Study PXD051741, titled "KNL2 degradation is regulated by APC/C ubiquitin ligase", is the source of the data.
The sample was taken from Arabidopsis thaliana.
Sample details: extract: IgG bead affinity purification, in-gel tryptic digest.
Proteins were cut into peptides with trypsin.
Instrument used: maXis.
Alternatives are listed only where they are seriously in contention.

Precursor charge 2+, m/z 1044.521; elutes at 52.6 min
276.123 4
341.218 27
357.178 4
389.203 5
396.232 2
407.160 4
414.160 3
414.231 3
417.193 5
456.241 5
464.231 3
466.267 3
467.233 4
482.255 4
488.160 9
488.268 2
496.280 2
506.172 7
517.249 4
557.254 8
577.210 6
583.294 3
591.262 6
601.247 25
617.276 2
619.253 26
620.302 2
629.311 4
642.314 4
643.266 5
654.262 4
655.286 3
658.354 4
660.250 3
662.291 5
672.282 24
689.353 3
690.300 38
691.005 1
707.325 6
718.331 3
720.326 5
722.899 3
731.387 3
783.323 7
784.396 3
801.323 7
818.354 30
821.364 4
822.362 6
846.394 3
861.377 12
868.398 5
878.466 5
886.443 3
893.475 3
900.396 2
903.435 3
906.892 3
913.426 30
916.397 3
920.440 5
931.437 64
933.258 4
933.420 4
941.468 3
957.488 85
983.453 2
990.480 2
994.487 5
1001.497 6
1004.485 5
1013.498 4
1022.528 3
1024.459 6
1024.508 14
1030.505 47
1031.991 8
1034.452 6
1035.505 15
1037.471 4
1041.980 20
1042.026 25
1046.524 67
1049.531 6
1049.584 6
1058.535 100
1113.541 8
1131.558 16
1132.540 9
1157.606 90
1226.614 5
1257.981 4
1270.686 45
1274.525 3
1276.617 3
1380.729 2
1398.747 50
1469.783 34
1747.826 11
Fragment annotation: y3 = 341.218, y4 = 456.241, y9 = 957.488, y10 = 1058.535, y11 = 1157.606, y12 = 1270.686, y13 = 1398.747, y14 = 1469.783, b5 = 506.172, b6 = 619.253, b7 = 690.300, b8 = 818.354, b9 = 931.437, b10 = 1030.505, b11 = 1131.558, b17 = 1747.826, y13-H2O = 1380.729, b5-H2O = 488.160, b6-H2O = 601.247, b7-H2O = 672.282, b8-NH3 = 801.323, b9-H2O = 913.426, b11-H2O = 1113.541, a6 = 591.262, a9 = 903.435, parent-H2O^2+ = 1035.505, internal SSTL = 389.203, internal PTTTTD = 617.276
What it could be:
* DDSSTLAQIVTPTTTTDPPK 0.99
Modifications: none | Molecular formula: C88H146N22O36 | Matched intensity: 67% | Measured neutral mass: 2087.027 Da